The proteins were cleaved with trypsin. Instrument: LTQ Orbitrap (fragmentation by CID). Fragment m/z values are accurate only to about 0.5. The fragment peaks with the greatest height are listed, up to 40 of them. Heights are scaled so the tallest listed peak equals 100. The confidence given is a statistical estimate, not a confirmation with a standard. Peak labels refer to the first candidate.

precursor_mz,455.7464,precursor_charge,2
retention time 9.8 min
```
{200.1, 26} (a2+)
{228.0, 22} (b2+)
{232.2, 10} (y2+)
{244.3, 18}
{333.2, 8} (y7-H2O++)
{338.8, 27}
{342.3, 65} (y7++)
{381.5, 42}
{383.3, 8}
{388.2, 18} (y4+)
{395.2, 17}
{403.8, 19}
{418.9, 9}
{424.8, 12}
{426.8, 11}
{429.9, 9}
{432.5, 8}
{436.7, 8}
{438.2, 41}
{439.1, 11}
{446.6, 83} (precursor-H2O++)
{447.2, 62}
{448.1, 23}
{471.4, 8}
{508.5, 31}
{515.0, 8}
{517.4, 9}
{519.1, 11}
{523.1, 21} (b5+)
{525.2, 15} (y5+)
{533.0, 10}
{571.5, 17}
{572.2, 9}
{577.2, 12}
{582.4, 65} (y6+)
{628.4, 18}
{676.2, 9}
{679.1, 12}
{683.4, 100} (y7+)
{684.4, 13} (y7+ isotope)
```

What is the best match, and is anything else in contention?
1) NLTGHGVGR (0.99)

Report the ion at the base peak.
m/z 683.4 is labelled y7+, which refers to the last 7 residues (TGHGVGR), charge 1+.